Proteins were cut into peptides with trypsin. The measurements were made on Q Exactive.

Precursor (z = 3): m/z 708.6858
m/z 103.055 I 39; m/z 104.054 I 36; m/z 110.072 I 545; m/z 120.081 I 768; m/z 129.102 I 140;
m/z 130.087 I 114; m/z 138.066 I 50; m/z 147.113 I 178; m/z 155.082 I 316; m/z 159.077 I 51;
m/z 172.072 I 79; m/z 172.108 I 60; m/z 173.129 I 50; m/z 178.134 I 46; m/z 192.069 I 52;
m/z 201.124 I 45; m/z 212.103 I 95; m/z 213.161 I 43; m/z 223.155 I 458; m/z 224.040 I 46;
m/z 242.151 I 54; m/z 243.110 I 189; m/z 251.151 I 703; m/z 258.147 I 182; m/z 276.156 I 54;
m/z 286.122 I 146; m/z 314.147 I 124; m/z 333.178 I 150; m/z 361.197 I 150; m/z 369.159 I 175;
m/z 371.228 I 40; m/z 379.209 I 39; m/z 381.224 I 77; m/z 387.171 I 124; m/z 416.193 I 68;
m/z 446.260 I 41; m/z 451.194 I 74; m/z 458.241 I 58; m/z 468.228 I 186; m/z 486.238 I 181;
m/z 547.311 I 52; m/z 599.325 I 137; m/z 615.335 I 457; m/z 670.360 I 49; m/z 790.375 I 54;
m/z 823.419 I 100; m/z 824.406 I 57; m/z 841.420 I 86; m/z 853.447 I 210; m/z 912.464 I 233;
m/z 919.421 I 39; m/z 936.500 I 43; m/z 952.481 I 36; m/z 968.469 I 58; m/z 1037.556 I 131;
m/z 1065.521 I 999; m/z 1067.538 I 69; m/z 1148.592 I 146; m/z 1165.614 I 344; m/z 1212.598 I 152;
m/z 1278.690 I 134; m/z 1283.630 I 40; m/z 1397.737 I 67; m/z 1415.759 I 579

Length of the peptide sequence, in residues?
Its length is 20 residues.

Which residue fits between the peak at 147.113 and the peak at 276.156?
The step is 129.043; glutamate (E) has residue mass 129.043 and matches it.

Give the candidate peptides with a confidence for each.
PGMTVIAGNAFPDTHPEIEK
Confidence in the match: 99%

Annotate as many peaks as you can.
  147.113 y1
  276.156 y2
  615.335 y5
  853.447 y7
  968.469 y8
  1065.521 y9
  1212.598 y10
  1283.630 y11
  155.082 b2
  286.122 b3
  387.171 b4
  486.238 b5
  599.325 b6
  670.360 b7
  841.420 b9
  912.464 b10
  129.102 y1-18
  130.087 y1-17
  258.147 y2-18
  371.228 y3-18
  369.159 b4-18
  468.228 b5-18
  823.419 b9-18
  824.406 b9-17
  458.241 a5
  172.072 internal GN
  173.129 internal TV-28
  201.124 internal TV
  213.161 internal VI
  242.151 internal IAG
  243.110 internal AGN
  314.147 internal AGNA
  451.194 internal PDTH
  104.054 immonium M
  110.072 immonium H
  120.081 immonium F

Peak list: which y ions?
y1, y2, y5, y7, y8, y9, y10 and y11.

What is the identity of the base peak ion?
The peak at m/z 1065.521 is y9: the last 9 residues (PDTHPEIEK), charge 1+.